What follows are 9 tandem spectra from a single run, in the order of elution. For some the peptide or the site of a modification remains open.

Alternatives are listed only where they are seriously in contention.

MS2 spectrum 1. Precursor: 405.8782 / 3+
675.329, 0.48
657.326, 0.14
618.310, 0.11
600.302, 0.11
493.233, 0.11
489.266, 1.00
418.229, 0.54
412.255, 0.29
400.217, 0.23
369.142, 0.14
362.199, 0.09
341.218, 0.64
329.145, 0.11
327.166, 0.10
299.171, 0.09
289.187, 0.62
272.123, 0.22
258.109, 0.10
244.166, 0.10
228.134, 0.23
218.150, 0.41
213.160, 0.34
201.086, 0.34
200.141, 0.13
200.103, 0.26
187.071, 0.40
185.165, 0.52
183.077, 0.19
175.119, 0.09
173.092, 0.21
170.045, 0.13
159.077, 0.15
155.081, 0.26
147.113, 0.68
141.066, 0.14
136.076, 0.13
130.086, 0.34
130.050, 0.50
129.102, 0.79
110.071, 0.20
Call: IVQAEGEAEAAK
Reliability: near certain, 99%
Elemental formula: C51H86N14O20
Source protein: Prohibitin-2 (PHB2, Q99623)
Residues: 225-236
Species: Homo sapiens
Observed mass: 1214.613 Da
Peaks accounted for:
| m/z | ion |
|---|---|
| 129.10 | y1-H2O |
| 130.09 | y1-NH3 |
| 147.11 | y1 |
| 159.08 | internal EG-CO |
| 173.09 | internal AE-CO |
| 183.08 | internal AE-H2O |
| 185.17 | a2 |
| 187.07 | internal EG |
| 200.10 | internal QA |
| 200.14 | y2-H2O |
| 201.09 | internal AE |
| 213.16 | b2 |
| 218.15 | y2 |
| 228.13 | internal VQ |
| 258.11 | internal AEG |
| 272.12 | internal AEA |
| 289.19 | y3 |
| 299.17 | internal VQA |
| 329.15 | internal QAE |
| 341.22 | b3 |
| 400.22 | y4-H2O |
| 412.26 | b4 |
| 418.23 | y4 |
| 489.27 | y5 |
| 493.23 | y10-H2O(2+) |
| 600.30 | y6-H2O |
| 618.31 | y6 |
| 657.33 | y7-H2O |
| 675.33 | y7 |

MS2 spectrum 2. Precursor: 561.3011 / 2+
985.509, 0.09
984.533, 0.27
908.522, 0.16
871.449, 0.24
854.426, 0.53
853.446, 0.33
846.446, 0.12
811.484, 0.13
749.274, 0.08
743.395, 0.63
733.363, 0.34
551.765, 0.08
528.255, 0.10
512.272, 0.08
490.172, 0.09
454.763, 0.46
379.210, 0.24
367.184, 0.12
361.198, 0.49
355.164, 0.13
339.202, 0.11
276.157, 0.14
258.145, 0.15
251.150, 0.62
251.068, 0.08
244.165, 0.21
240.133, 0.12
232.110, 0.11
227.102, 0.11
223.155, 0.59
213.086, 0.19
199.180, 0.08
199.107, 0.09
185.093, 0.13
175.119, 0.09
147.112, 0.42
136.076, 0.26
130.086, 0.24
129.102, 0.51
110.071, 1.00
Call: HLQPEQIEK
Reliability: near certain, 99%
Elemental formula: C49H80N14O16
Source protein: Dual specificity calcium/calmodulin-dependent 3',5'-cyclic nucleotide phosphodiesterase 1C (Pde1c, Q64338)
Residues: 18-26
Species: Mus musculus
Observed mass: 1120.588 Da
Peaks accounted for:
| m/z | ion |
|---|---|
| 110.07 | imm(H) |
| 129.10 | y1-H2O |
| 130.09 | y1-NH3 |
| 147.11 | y1 |
| 199.11 | internal PE-CO |
| 223.16 | a2 |
| 227.10 | internal PE |
| 251.15 | b2 |
| 258.15 | y2-H2O |
| 276.16 | y2 |
| 339.20 | internal LQP |
| 355.16 | internal QPE |
| 361.20 | b3-H2O |
| 367.18 | b6(2+) |
| 379.21 | b3 |
| 733.36 | b6 |
| 743.40 | y6 |
| 846.45 | b7 |
| 853.45 | y7-H2O |
| 854.43 | y7-NH3 |
| 871.45 | y7 |
| 984.53 | y8 |

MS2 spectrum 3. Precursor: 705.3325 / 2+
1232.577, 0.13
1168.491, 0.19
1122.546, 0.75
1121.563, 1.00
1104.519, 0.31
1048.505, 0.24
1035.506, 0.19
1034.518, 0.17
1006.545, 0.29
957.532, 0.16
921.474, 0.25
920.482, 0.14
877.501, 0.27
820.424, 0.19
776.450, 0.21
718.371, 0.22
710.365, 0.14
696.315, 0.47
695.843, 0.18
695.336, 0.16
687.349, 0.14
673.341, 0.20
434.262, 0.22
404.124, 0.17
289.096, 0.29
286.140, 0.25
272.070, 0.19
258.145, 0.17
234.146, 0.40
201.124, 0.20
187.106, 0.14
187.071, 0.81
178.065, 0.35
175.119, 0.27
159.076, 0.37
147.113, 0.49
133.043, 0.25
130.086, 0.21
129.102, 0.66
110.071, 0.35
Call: C(+57.02)QDETQTISSLK
Reliability: near certain, 99%
Elemental formula: C56H96N16O24S
Source protein: Epidermal growth factor receptor substrate 15-like 1 (Eps15l1, Q60902)
Residues: 468-479
Species: Mus musculus
Observed mass: 1408.650 Da
Peaks accounted for:
| m/z | ion |
|---|---|
| 129.10 | y1-H2O |
| 130.09 | y1-NH3 |
| 133.04 | a1 |
| 147.11 | y1 |
| 272.07 | b2-NH3 |
| 289.10 | b2 |
| 404.12 | b3 |
| 434.26 | y4 |
| 776.45 | y7 |
| 877.50 | y8 |
| 1006.55 | y9 |
| 1121.56 | y10 |

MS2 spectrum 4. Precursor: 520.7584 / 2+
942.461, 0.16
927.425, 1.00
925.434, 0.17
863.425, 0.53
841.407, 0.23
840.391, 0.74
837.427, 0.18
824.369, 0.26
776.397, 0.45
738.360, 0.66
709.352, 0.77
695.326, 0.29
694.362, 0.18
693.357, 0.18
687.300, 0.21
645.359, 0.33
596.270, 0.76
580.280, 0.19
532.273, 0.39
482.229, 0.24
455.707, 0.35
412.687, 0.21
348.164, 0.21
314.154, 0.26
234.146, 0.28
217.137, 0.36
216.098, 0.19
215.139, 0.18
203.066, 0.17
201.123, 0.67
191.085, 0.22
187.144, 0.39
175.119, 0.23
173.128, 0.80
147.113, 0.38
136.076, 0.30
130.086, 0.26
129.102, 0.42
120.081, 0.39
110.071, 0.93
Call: LSMINTM(+15.99)SK
Reliability: near certain, 99%
Elemental formula: C42H77N11O15S2
Observed mass: 1039.502 Da
Peaks accounted for:
| m/z | ion |
|---|---|
| 129.10 | y1-H2O |
| 130.09 | y1-NH3 |
| 147.11 | y1 |
| 173.13 | a2 |
| 201.12 | b2 |
| 216.10 | internal NT |
| 234.15 | y2 |
| 314.15 | b3-H2O |
| 455.71 | y8-NH3(2+) |
| 482.23 | y4 |
| 532.27 | y5-CH4SO |
| 596.27 | y5 |
| 645.36 | y6-CH4SO |
| 709.35 | y6 |
| 776.40 | y7-CH4SO |
| 840.39 | y7 |
| 863.43 | y8-CH4SO |
| 927.43 | y8 |

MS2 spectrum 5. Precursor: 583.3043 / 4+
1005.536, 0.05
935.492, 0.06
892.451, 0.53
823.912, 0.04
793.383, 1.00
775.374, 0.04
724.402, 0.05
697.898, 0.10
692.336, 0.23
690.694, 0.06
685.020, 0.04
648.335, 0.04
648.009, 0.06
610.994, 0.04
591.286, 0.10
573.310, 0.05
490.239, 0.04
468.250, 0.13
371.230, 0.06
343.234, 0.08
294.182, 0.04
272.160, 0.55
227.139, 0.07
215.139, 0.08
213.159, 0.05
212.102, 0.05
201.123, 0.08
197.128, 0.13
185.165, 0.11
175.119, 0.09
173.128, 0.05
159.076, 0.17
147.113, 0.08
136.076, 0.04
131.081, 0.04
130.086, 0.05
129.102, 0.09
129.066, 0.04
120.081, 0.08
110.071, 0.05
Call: ELEQNANHPHRIEIQNIFK
Reliability: toss-up, 60%
Alternative assignments: something unlisted (toss-up, 40%)
Observed mass: 2329.188 Da
Peaks accounted for:
| m/z | ion |
|---|---|
| 110.07 | imm(H) |
| 120.08 | imm(F) |
| 129.10 | y1-H2O |
| 130.09 | y1-NH3 |
| 147.11 | y1 |
| 215.14 | a2 |
| 294.18 | y2 |
| 610.99 | y15(3+) |
| 697.90 | y11(2+) |

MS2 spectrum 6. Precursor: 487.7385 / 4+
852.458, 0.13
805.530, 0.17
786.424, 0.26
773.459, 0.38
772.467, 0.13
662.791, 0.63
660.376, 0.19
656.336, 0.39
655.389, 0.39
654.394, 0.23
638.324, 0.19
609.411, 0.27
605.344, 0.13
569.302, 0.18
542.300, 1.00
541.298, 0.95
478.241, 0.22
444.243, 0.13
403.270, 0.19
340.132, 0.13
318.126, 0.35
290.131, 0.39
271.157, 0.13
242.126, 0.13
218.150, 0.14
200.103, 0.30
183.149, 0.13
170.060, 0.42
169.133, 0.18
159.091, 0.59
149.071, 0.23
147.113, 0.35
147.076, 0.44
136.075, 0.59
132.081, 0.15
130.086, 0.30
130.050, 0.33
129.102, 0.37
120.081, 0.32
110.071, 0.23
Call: WQNVHFHC(+57.02)SGAPVAPLQ
Reliability: toss-up, 60%
Alternative assignments: something unlisted (toss-up, 40%)
Observed mass: 1946.925 Da
Peaks accounted for:
| m/z | ion |
|---|---|
| 110.07 | imm(H) |
| 120.08 | imm(F) |
| 130.05 | y1-NH3 |
| 147.08 | y1 |
| 159.09 | imm(W) |
| 662.79 | b11(2+) |

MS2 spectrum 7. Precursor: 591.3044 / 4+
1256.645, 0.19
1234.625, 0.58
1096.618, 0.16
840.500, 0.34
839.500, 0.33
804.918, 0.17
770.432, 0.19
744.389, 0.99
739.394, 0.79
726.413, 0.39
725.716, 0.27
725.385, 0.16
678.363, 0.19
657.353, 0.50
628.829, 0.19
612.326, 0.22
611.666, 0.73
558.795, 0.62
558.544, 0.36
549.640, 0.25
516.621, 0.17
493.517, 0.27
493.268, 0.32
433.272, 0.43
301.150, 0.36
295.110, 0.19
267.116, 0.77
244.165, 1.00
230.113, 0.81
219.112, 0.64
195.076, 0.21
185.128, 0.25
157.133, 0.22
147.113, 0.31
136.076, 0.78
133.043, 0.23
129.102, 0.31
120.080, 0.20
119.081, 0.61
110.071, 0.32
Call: MGGFHWVPRDAQDALVPRGPR
Reliability: very likely, 90%
Elemental formula: C105H160N34O27S
Source protein: Transcription elongation factor A protein-like 3 (Tceal3, Q8R0A5)
Residues: 158-178
Species: Mus musculus
Observed mass: 2361.188 Da
Peaks accounted for:
| m/z | ion |
|---|---|
| 110.07 | imm(H) |
| 120.08 | imm(F) |
| 433.27 | y8(2+) |
| 516.62 | y14(3+) |
| 549.64 | y15(3+) |
| 558.54 | y20(4+) |
| 558.80 | y20(4+) 13C |
| 611.67 | y16(3+) |
| 657.35 | y17(3+) |
| 725.39 | y19(3+) |
| 725.72 | y19(3+) 13C |
| 744.39 | y20(3+) |

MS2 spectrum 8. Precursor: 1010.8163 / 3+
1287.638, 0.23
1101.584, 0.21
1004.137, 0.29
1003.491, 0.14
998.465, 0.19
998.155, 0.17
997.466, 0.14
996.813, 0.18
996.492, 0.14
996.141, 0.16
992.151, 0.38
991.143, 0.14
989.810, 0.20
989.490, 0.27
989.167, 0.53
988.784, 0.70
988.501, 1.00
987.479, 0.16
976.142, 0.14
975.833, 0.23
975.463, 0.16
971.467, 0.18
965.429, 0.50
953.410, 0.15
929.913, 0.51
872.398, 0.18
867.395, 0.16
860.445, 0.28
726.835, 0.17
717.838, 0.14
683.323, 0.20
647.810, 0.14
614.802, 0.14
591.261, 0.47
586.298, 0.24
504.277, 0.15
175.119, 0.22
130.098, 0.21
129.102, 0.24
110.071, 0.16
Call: SELEDRHQADIASYQDAIQQLDSELR
Reliability: very likely, 90%
Elemental formula: C126H200N38O49
Source protein: Neurofilament heavy polypeptide (Nefh, P19246)
Residues: 345-370
Species: Mus musculus
Observed mass: 3029.427 Da
Peaks accounted for:
| m/z | ion |
|---|---|
| 110.07 | imm(H) |
| 175.12 | y1 |
| 504.28 | y4 |
| 591.26 | b10(2+) |
| 647.81 | b11(2+) |
| 683.32 | b12(2+) |
| 717.84 | b13-H2O(2+) |
| 726.84 | b13(2+) |
| 860.45 | y7 |
| 867.40 | b7 |
| 872.40 | b15(2+) |
| 929.91 | b16(2+) |
| 965.43 | b17(2+) |
| 971.47 | y8-NH3 |
| 988.50 | y8 |
| 1101.58 | y9 |
| 1287.64 | y11 |

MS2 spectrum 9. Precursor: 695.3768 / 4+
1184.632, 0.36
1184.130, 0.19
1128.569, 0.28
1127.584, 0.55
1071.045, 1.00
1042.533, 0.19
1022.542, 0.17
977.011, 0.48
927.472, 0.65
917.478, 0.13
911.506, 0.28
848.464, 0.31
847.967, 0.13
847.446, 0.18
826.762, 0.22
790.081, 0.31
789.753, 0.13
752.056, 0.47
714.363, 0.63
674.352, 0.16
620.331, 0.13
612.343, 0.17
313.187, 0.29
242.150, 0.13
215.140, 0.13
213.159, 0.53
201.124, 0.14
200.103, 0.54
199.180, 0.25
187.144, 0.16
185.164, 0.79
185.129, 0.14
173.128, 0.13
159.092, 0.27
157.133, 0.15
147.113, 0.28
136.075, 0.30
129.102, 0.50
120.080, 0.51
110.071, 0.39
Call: VLAQLLGMVC(+57.02)EVRPQVHPNYRVTV
Reliability: very likely, 90%
Elemental formula: C123H204N36O33S2
Source protein: V-type proton ATPase subunit G 2 (Atp6v1g2, Q9WTT4)
Residues: 95-118
Species: Mus musculus
Observed mass: 2777.478 Da
Peaks accounted for:
| m/z | ion |
|---|---|
| 110.07 | imm(H) |
| 136.08 | imm(Y) |
| 157.13 | internal LA-CO |
| 185.13 | internal LA |
| 185.16 | a2 |
| 200.10 | internal AQ |
| 201.12 | y2-H2O |
| 213.16 | b2 |
| 242.15 | internal QL |
| 313.19 | internal LAQ |
| 620.33 | y5-NH3 |
| 714.36 | y18(3+) |
| 752.06 | y19(3+) |
| 789.75 | y20(3+) |
| 790.08 | y20(3+) 13C |
| 847.97 | b15(2+) |
| 848.46 | y7 |
| 927.47 | y15(2+) |
| 977.01 | y16(2+) |
| 1042.53 | y17(2+) |
| 1071.05 | y18(2+) |
| 1127.58 | y19(2+) |
| 1184.13 | y20(2+) |
| 1184.63 | y20(2+) 13C |

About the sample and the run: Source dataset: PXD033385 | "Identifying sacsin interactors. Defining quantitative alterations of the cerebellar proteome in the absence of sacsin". Species in the dataset: Homo sapiens and Mus musculus. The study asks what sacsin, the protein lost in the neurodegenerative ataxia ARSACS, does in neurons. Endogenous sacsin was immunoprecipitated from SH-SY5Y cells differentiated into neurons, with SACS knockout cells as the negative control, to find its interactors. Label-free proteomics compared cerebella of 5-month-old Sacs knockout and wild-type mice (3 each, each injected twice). The sample: strain: C57BL/6; material: cerebellum; genotype: wild type; extract: whole tissue lysate (8 M urea); method: Orbitrap Exploris 480. Peptides were generated by digestion with trypsin. The spectra were recorded with HCD fragmentation.